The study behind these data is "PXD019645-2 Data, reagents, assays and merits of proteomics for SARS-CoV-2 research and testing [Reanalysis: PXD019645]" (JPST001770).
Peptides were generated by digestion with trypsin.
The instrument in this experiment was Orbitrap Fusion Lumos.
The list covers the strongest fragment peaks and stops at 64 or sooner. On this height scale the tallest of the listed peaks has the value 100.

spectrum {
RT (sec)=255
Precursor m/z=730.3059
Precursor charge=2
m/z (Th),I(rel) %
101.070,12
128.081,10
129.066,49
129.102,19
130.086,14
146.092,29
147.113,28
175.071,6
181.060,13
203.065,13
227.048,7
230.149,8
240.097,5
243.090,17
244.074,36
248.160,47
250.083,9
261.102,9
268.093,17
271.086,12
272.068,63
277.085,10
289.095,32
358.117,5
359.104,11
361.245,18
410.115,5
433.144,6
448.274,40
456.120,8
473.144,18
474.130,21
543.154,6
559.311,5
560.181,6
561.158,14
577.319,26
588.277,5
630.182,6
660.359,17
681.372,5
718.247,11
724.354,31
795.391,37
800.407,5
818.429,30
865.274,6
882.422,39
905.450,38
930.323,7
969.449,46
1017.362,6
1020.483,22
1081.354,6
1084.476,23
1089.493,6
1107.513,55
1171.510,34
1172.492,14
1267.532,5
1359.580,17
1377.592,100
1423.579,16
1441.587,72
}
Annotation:
101.070 a1+
129.102 y1-H2O+
130.086 y1-NH3+
147.113 y1+
175.071 SS internal
203.065 SD internal
230.149 y2-H2O+
248.160 y2+
261.102 a2+
271.086 b2-H2O+
272.068 b2-NH3+
277.085 M(ox)E internal
289.095 b2+
358.117 b3-H2O+
359.104 b3-NH3+
361.245 y3+
448.274 y4+
473.144 b4-H2O+
474.130 b4-NH3+
559.311 y5-H2O+
560.181 b5-H2O+
561.158 b5-NH3+
577.319 y5+
660.359 y6-CH4SO+
718.247 b7-H2O+
724.354 y6+
795.391 y7+
818.429 y8-CH4SO+
865.274 b8-H2O+
882.422 y8+
905.450 y9-CH4SO+
969.449 y9+
1020.483 y10-CH4SO+
1081.354 b10-H2O+
1084.476 y10+
1107.513 y11-CH4SO+
1171.510 y11+
Candidates, best first: {"QC(cam)SDSSAM(ox)ESLTK": 0.99}
Mods: carbamidomethylation on C2 and oxidation on M8
Formula: C55H94N16O26S2
Calculated mass: 1458.5967 Da
Precursor mass error: +0.4 ppm
Bond coverage: 11 of 12
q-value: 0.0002
Stretches of unproven order: Q1-C2